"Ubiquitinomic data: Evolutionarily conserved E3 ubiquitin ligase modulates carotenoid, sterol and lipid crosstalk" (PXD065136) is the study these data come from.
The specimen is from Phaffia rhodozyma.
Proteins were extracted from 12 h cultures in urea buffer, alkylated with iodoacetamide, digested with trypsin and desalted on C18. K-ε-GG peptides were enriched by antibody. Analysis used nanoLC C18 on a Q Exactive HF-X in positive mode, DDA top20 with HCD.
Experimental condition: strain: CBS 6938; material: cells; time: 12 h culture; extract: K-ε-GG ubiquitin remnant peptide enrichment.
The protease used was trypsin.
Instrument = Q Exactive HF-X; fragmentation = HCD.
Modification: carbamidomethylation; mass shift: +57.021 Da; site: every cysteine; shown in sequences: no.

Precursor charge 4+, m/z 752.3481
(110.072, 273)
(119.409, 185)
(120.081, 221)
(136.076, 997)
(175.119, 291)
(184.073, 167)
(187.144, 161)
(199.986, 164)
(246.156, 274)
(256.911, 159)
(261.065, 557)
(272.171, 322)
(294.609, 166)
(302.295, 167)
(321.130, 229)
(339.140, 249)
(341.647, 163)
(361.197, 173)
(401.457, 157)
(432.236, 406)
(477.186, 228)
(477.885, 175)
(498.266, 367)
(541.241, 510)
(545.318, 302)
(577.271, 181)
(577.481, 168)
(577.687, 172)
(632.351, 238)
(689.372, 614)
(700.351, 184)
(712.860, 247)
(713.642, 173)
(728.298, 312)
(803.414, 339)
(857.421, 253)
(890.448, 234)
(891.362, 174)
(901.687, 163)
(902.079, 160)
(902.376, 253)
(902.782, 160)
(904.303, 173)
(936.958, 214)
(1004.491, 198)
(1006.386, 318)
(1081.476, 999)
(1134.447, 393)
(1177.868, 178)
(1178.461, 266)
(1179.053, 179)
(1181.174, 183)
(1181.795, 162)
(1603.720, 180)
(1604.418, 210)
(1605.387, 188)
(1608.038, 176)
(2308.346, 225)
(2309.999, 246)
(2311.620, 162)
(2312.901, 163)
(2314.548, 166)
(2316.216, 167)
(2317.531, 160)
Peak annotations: 136.076 (Imm-Y); 689.372 (y(6)); 432.236 (y(3)); 1134.447 (b(9)); 803.414 (y(7)); 1006.386 (b(8)); 728.298 (b(6)); 545.318 (y(4)); 175.119 (y(1)); 246.156 (y(2)); 110.072 (Imm-H); 339.140 (b(3)); 632.351 (y(5)); 890.448 (y(8)); 321.130 (b(3)-H2O); 936.958 (y(16)++); 1004.491 (y(9)); 891.362 (b(7)); 184.073 (b(2)-H2O)
Call: SNHPEYYDQPEK(gg)DTIANSNGSLWAR - 0.99
Modifications: a diglycine remnant of ubiquitin on K12 | Calculated mass: 3005.3540 Da | Explained intensity: 38% | From protein: glucan 1,3-beta-glucosidase (A0A0F7SWX9) | Protein positions: 133-157 | Order not fixed by the main ion series: S1-H3, P4-Y6, P10-A16